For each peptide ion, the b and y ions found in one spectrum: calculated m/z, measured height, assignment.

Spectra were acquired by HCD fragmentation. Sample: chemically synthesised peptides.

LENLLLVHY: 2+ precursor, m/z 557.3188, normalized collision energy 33
182.081 2 y1 / 243.134 49 b2 / 319.140 100 y2 / 357.177 36 b3 / 418.208 28 y3 / 470.261 9 b4 / 531.293 32 y4 / 583.345 4 b5 / 644.377 36 y5 / 757.461 12 y6 /
871.504 37 y7 / 1000.546 12 y8

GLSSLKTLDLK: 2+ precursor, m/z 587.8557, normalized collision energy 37
147.113 74 y1 / 171.113 48 b2 / 258.145 14 b3 / 260.197 100 y2 / 345.177 9 b4 / 359.229 2 y6^2 / 375.224 13 y3 / 415.771 3 y7^2 / 458.261 25 b5 / 459.287 7 y8^2 /
488.308 10 y4 / 502.803 10 y9^2 / 559.345 2 y10^2 / 586.356 3 b6 / 589.356 33 y5 / 687.404 9 b7 / 717.451 27 y6 / 800.488 3 b8 / 830.535 12 y7 / 915.515 22 b9 /
1004.599 28 y9

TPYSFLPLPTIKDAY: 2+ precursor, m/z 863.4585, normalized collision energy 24
182.081 4 y1 / 199.108 10 b2 / 253.118 2 y2 / 362.171 14 b3 / 368.145 2 y3 / 449.203 11 b4 / 496.240 27 y4 / 596.271 19 b5 / 609.324 7 y5 / 709.356 68 b6 /
710.372 11 y6 / 737.403 37 b13^2 / 764.408 12 y13^2 / 772.922 71 b14^2 / 806.408 3 b7 / 807.425 45 y7 / 812.935 16 y14^2 / 919.492 28 b8 / 920.509 10 y8 / 1017.562 100 y9 /
1117.593 4 b10 / 1130.646 20 y10 / 1230.677 12 b11 / 1277.714 8 y11 / 1358.772 1 b12 / 1364.746 10 y12 / 1527.809 5 y13

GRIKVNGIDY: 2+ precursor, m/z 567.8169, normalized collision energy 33
182.081 19 y1 / 214.130 8 b2 / 297.108 42 y2 / 327.214 6 b3 / 334.714 4 b6^2 / 363.224 10 b7^2 / 410.192 1 y3 / 419.767 19 b8^2 / 455.309 20 b4 / 477.280 100 b9^2 /
554.377 19 b5 / 668.420 20 b6 / 725.442 28 b7 / 808.420 1 y7 / 838.526 29 b8 / 921.504 2 y8 / 953.553 15 b9

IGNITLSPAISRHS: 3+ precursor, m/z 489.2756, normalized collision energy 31
171.113 21 b2 / 243.109 5 y2 / 285.156 40 b3 / 300.167 3 y5^2 / 335.685 3 y6^2 / 384.212 72 y7^2 / 398.240 4 b4 / 399.210 4 y3 / 427.728 41 y8^2 / 484.270 8 y9^2 /
486.242 28 y4 / 499.287 5 b5 / 534.793 20 y10^2 / 591.336 6 y11^2 / 599.326 25 y5 / 612.359 3 b12^2 / 648.357 3 y12^2 / 670.363 22 y6 / 676.868 13 y13^2 / 767.416 100 y7 /
854.448 63 y8 / 867.493 1 b9 / 967.532 22 y9 / 1068.580 20 y10

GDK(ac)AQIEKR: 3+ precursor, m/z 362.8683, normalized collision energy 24
152.111 2 y2^2 / 173.056 18 b2 / 175.119 10 y1 / 216.632 1 y3^2 / 271.632 1 b5^2 / 273.174 9 y4^2 / 303.214 23 y2 / 337.203 15 y5^2 / 343.161 16 b3 / 372.722 92 y6^2 /
414.198 7 b4 / 432.257 28 y3 / 457.775 100 y7^2 / 515.288 13 y8^2 / 542.257 4 b5 / 545.341 29 y4 / 673.399 14 y5 / 744.436 10 y6

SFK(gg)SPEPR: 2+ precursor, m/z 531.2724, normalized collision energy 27
175.119 6 y1 / 235.108 12 b2 / 272.172 43 y2 / 414.222 67 y6^2 / 477.246 61 b3 / 487.756 11 y7^2 / 498.267 57 y4 / 564.278 19 b4 / 585.299 100 y5 / 790.373 6 b6 /
827.437 55 y6

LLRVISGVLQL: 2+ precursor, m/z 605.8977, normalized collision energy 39
132.102 13 y1 / 227.175 3 b2 / 260.160 14 y2 / 370.245 2 b7^2 / 373.245 2 y3 / 383.277 12 b3 / 482.345 6 b4 / 595.429 7 b5 / 682.461 4 b6 / 739.482 59 b7 /
838.551 100 b8 / 951.635 30 b9 / 1079.693 4 b10

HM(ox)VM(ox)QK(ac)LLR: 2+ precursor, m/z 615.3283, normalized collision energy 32
175.119 53 y1 / 285.102 100 b2 / 288.203 17 y2 / 384.170 16 b3 / 401.287 18 y3 / 415.188 6 b6^2 / 423.747 6 y6^2 / 473.281 2 y7^2 / 531.205 3 b4 / 546.799 22 y8^2 /
571.393 18 y4 / 699.451 29 y5 / 829.370 5 b6 / 846.487 34 y6 / 942.454 4 b7 / 945.555 75 y7 / 1055.538 4 b8 / 1092.590 25 y8